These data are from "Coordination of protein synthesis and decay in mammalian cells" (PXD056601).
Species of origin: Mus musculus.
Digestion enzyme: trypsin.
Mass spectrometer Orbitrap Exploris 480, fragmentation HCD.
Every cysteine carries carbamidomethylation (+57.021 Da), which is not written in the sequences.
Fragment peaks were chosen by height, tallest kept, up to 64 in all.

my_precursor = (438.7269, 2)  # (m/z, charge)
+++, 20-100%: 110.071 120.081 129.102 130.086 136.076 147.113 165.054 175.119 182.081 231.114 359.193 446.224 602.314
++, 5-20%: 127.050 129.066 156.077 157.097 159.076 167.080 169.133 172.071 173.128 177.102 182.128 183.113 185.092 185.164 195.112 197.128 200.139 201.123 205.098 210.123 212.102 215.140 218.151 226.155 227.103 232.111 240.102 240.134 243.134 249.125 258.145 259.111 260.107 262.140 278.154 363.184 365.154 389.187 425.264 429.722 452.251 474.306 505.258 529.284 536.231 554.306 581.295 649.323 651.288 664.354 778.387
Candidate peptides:
- QVLEEMK (95%)
Chemical formula: C37H65N9O13S
Calculated mass: 875.4423 Da
Precursor error: -3.4 ppm
Explained intensity: 28%
Bonds covered: 4 of 6
Protein match: DNA replication complex GINS protein PSF1 (Gins1, Q9CZ15)
Location: 31-37
Precursor neutral mass: 875.439 Da
Order not fixed by the main ion series: Q1-V2
Assignments:
ion	m/z
y1-H2O	129.102
y1-NH3	130.086
y1	147.113
a2	200.139
b2-H2O	210.123
y4-NH3²⁺	260.107
y2	278.154
y3-H2O	389.187
parent-H2O²⁺	429.722
b4-H2O	452.251
y4	536.231
b5-H2O	581.295
y5	649.323